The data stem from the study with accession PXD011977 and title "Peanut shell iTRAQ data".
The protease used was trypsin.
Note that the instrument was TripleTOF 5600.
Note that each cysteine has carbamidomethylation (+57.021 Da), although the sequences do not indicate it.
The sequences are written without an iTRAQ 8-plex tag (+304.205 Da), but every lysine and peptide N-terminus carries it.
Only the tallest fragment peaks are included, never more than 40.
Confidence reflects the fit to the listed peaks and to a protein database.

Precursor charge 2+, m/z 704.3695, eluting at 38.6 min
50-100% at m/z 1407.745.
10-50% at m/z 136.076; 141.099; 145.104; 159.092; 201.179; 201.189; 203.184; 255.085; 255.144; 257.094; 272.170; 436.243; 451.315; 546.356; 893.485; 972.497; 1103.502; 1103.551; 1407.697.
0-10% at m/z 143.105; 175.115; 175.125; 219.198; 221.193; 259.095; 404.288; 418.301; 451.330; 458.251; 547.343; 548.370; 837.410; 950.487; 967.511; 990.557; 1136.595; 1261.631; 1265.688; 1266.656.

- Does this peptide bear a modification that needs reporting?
  No, nothing to report.

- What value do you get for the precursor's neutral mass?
  It comes to 1406.724 Da, via (m/z − 1.00728) × 2.

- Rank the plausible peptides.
  MTWNLWPR
Posterior probability: 99%
Other candidates: n/a

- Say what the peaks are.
  m/z 272.170: y2
m/z 458.251: y3
m/z 972.497: y7
m/z 837.410: b4
m/z 1136.595: b6
m/z 255.144: y2-NH3
m/z 1407.745: precursor
m/z 159.092: immonium W

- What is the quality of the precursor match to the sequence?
  Since the calculated m/z is 704.3791, the error works out to -13.6 ppm.

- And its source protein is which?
  Protein transport protein SEC23 (Ahy_B03g061792, A0A444ZRY2), residues 17 to 24.

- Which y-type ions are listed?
  y2, y3 and y7.